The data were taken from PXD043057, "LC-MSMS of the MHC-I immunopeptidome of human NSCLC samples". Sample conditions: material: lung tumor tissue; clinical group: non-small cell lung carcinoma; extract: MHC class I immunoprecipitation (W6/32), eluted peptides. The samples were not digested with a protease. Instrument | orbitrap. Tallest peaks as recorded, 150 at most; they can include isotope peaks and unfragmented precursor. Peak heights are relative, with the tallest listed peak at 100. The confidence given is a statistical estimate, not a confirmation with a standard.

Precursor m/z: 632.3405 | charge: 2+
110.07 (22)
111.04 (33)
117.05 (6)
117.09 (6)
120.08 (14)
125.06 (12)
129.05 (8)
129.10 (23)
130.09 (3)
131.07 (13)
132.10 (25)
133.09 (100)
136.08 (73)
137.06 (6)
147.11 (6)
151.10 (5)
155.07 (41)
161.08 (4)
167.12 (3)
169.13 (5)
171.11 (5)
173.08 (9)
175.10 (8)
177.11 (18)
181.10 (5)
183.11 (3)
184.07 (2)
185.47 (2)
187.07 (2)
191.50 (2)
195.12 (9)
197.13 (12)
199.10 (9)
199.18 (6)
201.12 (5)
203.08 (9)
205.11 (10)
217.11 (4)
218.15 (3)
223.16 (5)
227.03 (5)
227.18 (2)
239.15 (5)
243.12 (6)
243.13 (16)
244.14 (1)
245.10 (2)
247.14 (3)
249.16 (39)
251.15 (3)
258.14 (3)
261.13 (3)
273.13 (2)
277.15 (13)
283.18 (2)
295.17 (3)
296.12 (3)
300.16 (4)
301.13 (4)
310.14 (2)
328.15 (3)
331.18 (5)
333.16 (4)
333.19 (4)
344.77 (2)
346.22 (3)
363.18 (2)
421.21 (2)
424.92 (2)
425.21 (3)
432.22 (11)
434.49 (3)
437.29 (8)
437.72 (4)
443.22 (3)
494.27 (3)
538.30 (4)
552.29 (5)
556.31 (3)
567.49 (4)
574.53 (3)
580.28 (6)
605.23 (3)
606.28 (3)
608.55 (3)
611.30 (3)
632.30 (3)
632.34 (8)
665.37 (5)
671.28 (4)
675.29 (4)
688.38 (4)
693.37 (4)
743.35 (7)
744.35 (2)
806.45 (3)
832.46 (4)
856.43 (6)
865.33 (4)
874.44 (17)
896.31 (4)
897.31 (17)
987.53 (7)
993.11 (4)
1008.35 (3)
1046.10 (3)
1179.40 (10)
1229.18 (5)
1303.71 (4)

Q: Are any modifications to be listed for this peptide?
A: Nope.

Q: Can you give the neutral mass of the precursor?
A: By the relation M = (m/z − 1.00728) × 2, M is 1262.666 Da.

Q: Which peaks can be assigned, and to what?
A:
132.10 → y1 +L
295.17 → y2 +Y
432.22 → y3 +H
688.38 → y5 +KQ
874.44 → y7 +GE
437.72 → y7²⁺
987.53 → y8 +I
494.27 → y8²⁺
277.15 → b2 +YL
832.46 → b7
856.43 → y7-H2O
249.16 → a2
632.34 → p²⁺
300.16 → internal IGE
443.22 → internal GEKQ
110.07 → imm(H)
136.08 → imm(Y)

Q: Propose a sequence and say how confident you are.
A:
#1 YLIGEKQHYL, 99%

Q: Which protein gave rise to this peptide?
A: Villin-1 (VIL1, P09327), residues 433 to 442.

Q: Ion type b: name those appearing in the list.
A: b2 and b7.

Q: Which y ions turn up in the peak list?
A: y1, y2, y3, y5, y7 and y8.

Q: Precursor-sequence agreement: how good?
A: By calculation the m/z is 632.3402, which means an error of +0.4 ppm.